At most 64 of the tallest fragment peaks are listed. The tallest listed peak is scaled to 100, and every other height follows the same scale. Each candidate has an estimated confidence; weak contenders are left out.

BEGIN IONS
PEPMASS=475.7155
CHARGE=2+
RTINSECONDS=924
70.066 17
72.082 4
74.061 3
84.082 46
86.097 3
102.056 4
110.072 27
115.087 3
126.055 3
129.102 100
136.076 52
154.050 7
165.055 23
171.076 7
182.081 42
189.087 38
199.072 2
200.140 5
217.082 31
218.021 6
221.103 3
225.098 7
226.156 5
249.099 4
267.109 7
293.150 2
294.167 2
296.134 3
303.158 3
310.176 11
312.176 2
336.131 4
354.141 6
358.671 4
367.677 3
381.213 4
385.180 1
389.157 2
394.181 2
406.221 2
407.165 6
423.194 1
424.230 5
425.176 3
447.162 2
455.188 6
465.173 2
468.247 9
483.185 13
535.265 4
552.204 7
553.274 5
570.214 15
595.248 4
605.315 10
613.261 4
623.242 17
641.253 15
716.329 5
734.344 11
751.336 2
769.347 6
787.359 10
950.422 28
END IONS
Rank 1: SEEHSAKY
P(correct): 0.99
Elemental formula: C40H59N11O16; Theoretical neutral mass: 949.4141 Da; Error: +2.4 ppm; Share of listed intensity explained: 66%; Backbone bonds with an ion: 6 of 7; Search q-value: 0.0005; From protein: PX domain-containing protein kinase-like protein (PXK, Q7Z7A4); Residues: 475-482; Protein's organism: Homo sapiens; Neutral mass: 949.416 Da; Order taken from the database: S1-E2
Ions assigned: [(84.082, "K-NH3 immonium"), (102.056, "E immonium"), (110.072, "H immonium"), (136.076, "Y immonium"), (182.081, "y1"), (189.087, "a2"), (199.072, "b2-H2O"), (200.140, "AK internal"), (217.082, "b2"), (225.098, "HS internal"), (249.099, "EH-H2O internal"), (267.109, "EH internal"), (293.150, "y2-NH3"), (296.134, "HSA internal"), (303.158, "y5 2+"), (310.176, "y2"), (336.131, "EHS-H2O internal"), (354.141, "EHS internal"), (358.671, "y6-H2O 2+"), (367.677, "y6 2+"), (381.213, "y3"), (385.180, "b7 2+"), (423.194, "y7-H2O 2+"), (424.230, "HSAK internal"), (425.176, "EHSA internal"), (455.188, "a4"), (465.173, "b4-H2O"), (468.247, "y4"), (483.185, "b4"), (552.204, "b5-H2O"), (570.214, "b5"), (613.261, "a6"), (623.242, "b6-H2O"), (641.253, "b6"), (716.329, "y6-H2O"), (734.344, "y6"), (751.336, "b7-H2O"), (769.347, "b7"), (950.422, "p")]

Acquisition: Material from Homo sapiens was analysed. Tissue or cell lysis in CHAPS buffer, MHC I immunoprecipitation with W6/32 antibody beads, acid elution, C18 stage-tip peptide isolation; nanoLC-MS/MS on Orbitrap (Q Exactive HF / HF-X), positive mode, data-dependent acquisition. Experimental condition: extract: MHC class I immunoprecipitated peptides. The peptides were not produced by a protease digestion step.